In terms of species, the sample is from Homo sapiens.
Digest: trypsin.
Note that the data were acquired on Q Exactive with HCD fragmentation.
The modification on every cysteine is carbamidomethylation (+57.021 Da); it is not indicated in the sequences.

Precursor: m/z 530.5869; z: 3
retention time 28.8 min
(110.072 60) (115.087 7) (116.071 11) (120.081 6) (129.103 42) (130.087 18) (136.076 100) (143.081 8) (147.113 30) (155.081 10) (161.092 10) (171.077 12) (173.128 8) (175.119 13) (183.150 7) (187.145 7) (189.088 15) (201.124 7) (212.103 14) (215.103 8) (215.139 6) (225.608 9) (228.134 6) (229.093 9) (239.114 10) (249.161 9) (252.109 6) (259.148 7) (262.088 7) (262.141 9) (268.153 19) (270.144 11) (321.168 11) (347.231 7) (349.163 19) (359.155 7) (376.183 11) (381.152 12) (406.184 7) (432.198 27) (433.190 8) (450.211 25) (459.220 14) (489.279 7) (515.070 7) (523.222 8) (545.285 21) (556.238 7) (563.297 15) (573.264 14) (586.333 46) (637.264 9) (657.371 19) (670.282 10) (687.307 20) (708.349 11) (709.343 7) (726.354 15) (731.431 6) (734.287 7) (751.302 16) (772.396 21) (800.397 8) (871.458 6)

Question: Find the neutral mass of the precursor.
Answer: The value is 1588.739 Da, the product of (m/z − 1.00728) and 3.

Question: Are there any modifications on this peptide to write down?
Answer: Yes, the peptide has oxidation on M10.

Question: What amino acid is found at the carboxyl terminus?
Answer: The residue is lysine (K).

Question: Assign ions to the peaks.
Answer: 147.113 y1, 262.141 y2, 376.183 y3, 523.222 y4, 637.264 y5, 751.302 y6, 212.103 b2, 349.163 b3, 450.211 b4, 225.608 b4++, 563.297 b5, 726.354 b6, 129.103 y1-H2O, 130.087 y1-NH3, 359.155 y3-NH3, 459.220 y4-CH4SO, 573.264 y5-CH4SO, 687.307 y6-CH4SO, 734.287 y6-NH3, 800.397 y7-CH4SO, 432.198 b4-H2O, 433.190 b4-NH3, 545.285 b5-H2O, 708.349 b6-H2O, 321.168 a3, 187.145 int(TI-CO), 215.139 int(TI), 228.134 int(IN), 229.093 int(NN), 239.114 int(HT), 252.109 int(NH), 262.088 int(NM[Oxidation]), 110.072 imm. H, 136.076 imm. Y

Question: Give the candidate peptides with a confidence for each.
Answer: PNHTIYINNM[Oxidation]NDK
P(correct): 0.99

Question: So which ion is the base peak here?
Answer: At m/z 136.076: imm. Y, corresponding to the immonium ion of tyrosine.

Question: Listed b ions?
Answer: b2, b3, b4, b5 and b6.